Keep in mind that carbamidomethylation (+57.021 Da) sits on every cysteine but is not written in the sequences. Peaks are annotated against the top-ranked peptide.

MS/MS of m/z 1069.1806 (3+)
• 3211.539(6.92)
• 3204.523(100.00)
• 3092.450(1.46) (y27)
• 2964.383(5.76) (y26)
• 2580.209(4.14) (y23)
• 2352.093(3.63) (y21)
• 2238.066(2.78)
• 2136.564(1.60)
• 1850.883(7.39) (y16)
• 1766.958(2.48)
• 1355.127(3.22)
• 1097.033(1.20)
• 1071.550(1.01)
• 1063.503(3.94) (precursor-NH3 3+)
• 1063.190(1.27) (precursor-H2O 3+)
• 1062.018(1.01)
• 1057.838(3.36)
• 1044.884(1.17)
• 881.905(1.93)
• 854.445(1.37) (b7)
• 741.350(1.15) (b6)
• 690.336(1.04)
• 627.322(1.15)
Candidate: IQQQQDIDN(deam)GTLPDFISETASIRDADWK
Assignment confidence: 40%
Other contenders: none
Neutral mass: 3204.520 Da

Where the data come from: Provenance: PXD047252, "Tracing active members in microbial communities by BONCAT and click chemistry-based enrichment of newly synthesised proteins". The study covers Saccharomyces cerevisiae and Escherichia coli str. K-12 substr. W3110. The sample: extract: newly synthesised protein eluate (amino acid-blocked streptavidin beads). Cleaved with trypsin. Spectra from Bruker Daltonics timsTOF series.